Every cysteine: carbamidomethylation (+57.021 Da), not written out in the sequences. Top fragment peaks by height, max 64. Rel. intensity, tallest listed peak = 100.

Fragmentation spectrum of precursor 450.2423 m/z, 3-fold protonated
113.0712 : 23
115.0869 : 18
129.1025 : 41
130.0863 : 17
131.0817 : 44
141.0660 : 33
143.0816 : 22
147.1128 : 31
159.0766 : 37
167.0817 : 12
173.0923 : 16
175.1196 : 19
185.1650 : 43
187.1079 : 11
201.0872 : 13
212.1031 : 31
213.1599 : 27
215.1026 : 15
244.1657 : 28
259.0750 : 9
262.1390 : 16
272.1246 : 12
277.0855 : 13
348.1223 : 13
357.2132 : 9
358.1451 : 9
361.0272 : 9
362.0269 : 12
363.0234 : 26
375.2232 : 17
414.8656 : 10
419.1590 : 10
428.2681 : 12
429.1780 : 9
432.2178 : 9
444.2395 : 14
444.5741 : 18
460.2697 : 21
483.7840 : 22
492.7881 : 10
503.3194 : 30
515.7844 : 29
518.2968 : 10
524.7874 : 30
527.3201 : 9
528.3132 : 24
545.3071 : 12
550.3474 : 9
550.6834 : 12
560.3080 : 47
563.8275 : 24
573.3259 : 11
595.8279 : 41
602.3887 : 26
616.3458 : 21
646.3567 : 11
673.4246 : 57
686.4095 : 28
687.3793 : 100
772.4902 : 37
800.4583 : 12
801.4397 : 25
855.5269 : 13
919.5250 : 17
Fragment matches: y6+ (673.4246); y10++ (560.3080); a2+ (131.0817); y1-H2O+ (129.1025); y11++ (595.8279); b2+ (159.0766); y7+ (772.4902); b2-H2O+ (141.0660); b3-H2O+ (212.1031); y1+ (147.1128); y4+ (503.3194); y9++ (524.7874); y9-H2O++ (515.7844); y5+ (602.3887); y11-CH4SO++ (563.8275); internal-AA (143.0816); y8++ (460.2697); internal-AA-CO (115.0869); parent-NH3+++ (444.5741); y1-NH3+ (130.0863); y3+ (375.2232); y8+ (919.5250); y2+ (262.1390); internal-TA (173.0923); parent-H2O+++ (444.2395); y8-CH4SO+ (855.5269); internal-AE (201.0872); internal-AEM[Oxidation] (348.1223); internal-EM[Oxidation] (277.0855); y8-CH4SO++ (428.2681); internal-AAE (272.1246); y12++ (646.3567); internal-AAEM[Oxidation] (419.1590); y9-CH4SO++ (492.7881); y3-H2O+ (357.2132); internal-EM[Oxidation]-H2O (259.0750)
Hits:
1) GTAAEM[Oxidation]VAVKLDK, probability 99%
Formula: C57H101N15O20S
Error: -1.3 ppm
Explained intensity: 60%
From protein: Sec1 family domain-containing protein 1 (SCFD1, Q8WVM8)
Neutral mass: 1347.705 Da
Residues whose order the peaks leave open: none

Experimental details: Taxon: Homo sapiens. Proteolysis was carried out with trypsin. These are HCD spectra.